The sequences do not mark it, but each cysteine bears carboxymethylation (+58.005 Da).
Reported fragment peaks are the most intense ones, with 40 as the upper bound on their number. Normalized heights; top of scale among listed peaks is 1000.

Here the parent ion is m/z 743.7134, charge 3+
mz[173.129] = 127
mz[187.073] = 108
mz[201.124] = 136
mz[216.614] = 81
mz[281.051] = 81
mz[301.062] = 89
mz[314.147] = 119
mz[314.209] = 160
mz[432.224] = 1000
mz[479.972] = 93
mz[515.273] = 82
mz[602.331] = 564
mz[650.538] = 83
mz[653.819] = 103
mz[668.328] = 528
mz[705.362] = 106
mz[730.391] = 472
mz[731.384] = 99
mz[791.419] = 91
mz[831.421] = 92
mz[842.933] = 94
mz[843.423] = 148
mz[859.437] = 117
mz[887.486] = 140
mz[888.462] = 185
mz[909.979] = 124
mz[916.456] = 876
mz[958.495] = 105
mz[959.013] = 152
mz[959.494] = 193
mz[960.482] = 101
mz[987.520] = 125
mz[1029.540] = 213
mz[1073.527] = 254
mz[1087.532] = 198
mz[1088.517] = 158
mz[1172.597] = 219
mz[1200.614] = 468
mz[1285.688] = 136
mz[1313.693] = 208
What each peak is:
m/z 187.07: internal-GE
m/z 216.61: y4++
m/z 314.15: b4
m/z 432.22: y4
m/z 515.27: y10++
m/z 602.33: y6
m/z 730.39: y7
m/z 859.44: y8
m/z 909.98: y19++
m/z 916.46: y9
m/z 958.50: y20++
m/z 1029.54: y10
m/z 1087.53: b13
m/z 1200.61: b14
m/z 1313.69: b15
Possible sequences:
* GAQGPP(ox)GPTGPPGLIGEQGIP(ox)GSR (unlikely)
* GAQGPPGPTGPP(ox)GLIGEQGIP(ox)GSR (unlikely)

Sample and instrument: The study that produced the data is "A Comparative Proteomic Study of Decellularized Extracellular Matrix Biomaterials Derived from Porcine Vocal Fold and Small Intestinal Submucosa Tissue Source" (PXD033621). Sample species: Sus scrofa. The sample: material: vocal fold; treatment: native (not decellularized). Proteins were digested with trypsin. Data acquired on Orbitrap Fusion.